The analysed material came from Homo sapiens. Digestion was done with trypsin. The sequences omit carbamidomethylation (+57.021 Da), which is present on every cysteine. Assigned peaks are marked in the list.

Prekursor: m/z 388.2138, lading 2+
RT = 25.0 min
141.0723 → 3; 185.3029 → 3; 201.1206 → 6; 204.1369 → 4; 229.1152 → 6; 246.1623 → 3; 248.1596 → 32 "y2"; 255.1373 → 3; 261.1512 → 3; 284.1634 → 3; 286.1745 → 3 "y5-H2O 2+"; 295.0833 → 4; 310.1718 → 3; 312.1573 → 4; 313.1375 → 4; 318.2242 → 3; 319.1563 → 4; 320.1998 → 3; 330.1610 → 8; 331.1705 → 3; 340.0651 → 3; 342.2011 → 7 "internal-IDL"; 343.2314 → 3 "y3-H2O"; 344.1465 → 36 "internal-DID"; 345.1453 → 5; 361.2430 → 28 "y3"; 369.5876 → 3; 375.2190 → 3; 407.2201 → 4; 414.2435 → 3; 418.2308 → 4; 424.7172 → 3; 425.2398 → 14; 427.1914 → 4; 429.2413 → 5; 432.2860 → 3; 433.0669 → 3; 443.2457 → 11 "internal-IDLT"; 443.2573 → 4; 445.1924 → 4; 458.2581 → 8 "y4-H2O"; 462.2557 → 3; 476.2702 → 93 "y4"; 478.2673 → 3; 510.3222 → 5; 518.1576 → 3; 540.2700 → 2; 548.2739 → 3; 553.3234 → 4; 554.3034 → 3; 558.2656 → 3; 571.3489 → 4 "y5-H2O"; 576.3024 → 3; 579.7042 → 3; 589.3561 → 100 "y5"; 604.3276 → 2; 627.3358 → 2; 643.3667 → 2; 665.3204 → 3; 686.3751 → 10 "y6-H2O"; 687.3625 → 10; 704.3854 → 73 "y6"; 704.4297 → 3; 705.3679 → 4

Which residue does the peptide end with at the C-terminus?
Lysine (K).

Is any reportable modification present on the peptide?
Negative.

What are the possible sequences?
ADIDLTK
Estimated probability: 0.99